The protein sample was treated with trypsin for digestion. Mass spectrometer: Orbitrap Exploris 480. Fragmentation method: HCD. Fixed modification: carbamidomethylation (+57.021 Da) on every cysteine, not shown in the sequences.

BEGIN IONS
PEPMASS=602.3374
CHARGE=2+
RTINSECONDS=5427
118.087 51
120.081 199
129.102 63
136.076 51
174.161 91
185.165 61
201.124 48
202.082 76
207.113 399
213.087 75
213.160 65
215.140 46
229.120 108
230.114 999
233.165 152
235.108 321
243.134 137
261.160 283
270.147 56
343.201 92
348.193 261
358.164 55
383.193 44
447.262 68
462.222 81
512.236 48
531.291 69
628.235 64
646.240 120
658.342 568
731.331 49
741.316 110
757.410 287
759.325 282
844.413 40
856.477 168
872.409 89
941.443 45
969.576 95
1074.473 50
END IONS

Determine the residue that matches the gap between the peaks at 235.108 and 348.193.
The observed gap, 113.085, agrees with the residue mass of leucine or isoleucine (L/I), 113.084.

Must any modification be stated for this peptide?
No modifications to list.

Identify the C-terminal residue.
Lysine, i.e. K.

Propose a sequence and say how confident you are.
SFLVVPVGEEK, 99%

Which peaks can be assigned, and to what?
120.081 immonium F, 129.102 y1-H2O, 185.165 internal LV-CO, 207.113 a2, 213.160 internal LV, 233.165 internal FL-CO, 235.108 b2, 261.160 internal FL, 348.193 b3, 383.193 internal PVGE, 447.262 b4, 462.222 y4, 512.236 internal PVGEE, 658.342 y6, 757.410 y7, 856.477 y8

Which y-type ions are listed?
y4, y6, y7 and y8.

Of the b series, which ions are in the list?
b2, b3 and b4.